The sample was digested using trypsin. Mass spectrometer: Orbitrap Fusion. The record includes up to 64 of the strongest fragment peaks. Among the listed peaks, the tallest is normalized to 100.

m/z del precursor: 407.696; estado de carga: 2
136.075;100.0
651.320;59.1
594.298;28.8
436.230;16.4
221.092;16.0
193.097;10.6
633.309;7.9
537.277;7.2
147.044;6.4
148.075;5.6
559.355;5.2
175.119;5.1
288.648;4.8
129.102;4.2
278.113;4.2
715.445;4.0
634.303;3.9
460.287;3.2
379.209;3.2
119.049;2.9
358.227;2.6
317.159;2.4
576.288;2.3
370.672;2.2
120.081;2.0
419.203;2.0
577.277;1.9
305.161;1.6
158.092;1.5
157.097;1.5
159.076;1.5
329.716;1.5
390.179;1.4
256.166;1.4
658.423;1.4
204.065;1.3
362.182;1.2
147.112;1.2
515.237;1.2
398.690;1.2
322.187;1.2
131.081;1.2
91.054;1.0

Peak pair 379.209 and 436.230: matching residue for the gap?
The interval measures 57.021 and matches glycine (G), residue mass 57.021.

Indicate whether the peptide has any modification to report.
No.

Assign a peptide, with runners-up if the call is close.
YGGTGGFR
Match confidence: near certain, 99%
Could also be: n/a

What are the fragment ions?
120.081 is imm F, 131.081 is internal GT-CO, 136.075 is imm Y, 158.092 is y1-NH3, 159.076 is internal GT, 175.119 is y1, 193.097 is a2, 221.092 is b2, 278.113 is b3, 288.648 is y6-H2O^2, 305.161 is y2-NH3, 317.159 is y7-H2O^2, 322.187 is y2, 362.182 is y3-NH3, 379.209 is y3, 398.690 is precursor-H2O^2, 419.203 is y4-NH3, 436.230 is y4, 537.277 is y5, 576.288 is y6-H2O, 577.277 is y6-NH3, 594.298 is y6, 633.309 is y7-H2O, 651.320 is y7

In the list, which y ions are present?
y1, y2, y3, y4, y5, y6 and y7.

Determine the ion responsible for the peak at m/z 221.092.
The ion b2 gives the peak at m/z 221.092; it corresponds to the first 2 residues (YG), charge 1+.